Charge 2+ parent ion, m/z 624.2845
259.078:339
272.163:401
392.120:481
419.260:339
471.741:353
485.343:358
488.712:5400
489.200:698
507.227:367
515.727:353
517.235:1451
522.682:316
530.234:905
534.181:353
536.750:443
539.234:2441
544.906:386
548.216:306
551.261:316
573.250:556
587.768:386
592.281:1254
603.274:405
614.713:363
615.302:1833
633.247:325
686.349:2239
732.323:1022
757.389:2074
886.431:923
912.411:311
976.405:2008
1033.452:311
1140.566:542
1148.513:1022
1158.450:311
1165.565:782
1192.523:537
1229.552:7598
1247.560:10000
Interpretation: VDM[Oxidation]EAAGENAPK
Confidence: 90%
Modified residues: oxidation on M3 | Calculated monoisotopic mass: 1246.5500 Da | Backbone bonds with an ion: 5 of 11 | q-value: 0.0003 | Order taken from the database: V1-D2, G7-K12
Labelled peaks:
y6: 615.30
y7: 686.35
y8: 757.39
y9: 886.43
y10: 1033.45
y10(2+): 517.24
b6: 633.25
p-CH4SO(2+): 592.28
p: 1247.56

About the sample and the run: Enzyme: trypsin. Instrument: timsTOF Pro.